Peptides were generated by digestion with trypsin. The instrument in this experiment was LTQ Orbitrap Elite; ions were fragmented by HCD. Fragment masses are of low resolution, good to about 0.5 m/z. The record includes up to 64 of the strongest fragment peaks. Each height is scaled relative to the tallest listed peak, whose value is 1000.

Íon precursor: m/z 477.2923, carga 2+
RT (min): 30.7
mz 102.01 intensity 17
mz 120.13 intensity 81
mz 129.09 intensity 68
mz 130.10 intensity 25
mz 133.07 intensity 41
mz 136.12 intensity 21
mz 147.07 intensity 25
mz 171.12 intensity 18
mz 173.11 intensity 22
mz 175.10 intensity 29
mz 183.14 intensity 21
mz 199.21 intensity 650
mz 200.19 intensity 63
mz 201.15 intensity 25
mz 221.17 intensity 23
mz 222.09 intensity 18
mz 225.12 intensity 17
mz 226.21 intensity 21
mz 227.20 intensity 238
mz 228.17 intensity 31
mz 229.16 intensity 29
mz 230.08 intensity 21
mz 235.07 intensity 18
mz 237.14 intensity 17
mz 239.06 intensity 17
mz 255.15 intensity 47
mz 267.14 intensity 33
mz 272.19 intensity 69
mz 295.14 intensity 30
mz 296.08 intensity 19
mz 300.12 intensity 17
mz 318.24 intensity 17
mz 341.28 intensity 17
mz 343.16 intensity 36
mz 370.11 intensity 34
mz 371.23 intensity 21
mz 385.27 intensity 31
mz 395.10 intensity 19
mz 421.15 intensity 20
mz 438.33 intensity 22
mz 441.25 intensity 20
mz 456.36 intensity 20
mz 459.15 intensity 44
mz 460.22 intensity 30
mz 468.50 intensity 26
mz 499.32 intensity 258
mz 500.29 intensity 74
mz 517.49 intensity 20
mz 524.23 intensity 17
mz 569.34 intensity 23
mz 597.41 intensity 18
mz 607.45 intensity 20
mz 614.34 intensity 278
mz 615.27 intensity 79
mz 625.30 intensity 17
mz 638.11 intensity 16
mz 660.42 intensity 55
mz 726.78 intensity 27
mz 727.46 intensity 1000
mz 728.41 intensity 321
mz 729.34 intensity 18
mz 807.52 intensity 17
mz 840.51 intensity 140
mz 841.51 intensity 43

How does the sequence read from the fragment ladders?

The precursor at m/z 477.2923, charge 2+, has a neutral mass of 952.570 Da.

Beginning at water plus a proton (19.018), read the y ions from the C-terminus:
y1 175.10: +156.08 = R
y2 272.19: +97.09 = P
y3 385.27: +113.08 = L/I
y4 499.32: +114.05 = N
y5 614.34: +115.02 = D
y6 727.46: +113.12 = L/I
y7 840.51: +113.05 = L/I
End of the y ladder to MH+: 113.07 = L/I

b ions: N-terminus first, starting mass one proton (1.007):
b2 227.20: +226.19 = a gap consistent with E + P, or L/I + L/I
b 569.34: +342.14 = a gap consistent with R + W
Mass difference, last b ion to MH+ minus H2O: 366.23 = an unresolved gap

Answer: the peptide is IIIDNLPR, with calculated mass 952.571 Da. Caveat: nothing in these steps tells L from I.

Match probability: 99%
Fragment matches: 175.10 y1, 199.21 a2, 227.20 b2, 255.15 y2-NH3, 272.19 y2, 385.27 y3, 499.32 y4, 500.29 y4 13C, 569.34 b5, 614.34 y5, 615.27 y5 13C, 727.46 y6, 728.41 y6 13C, 840.51 y7, 841.51 y7 13C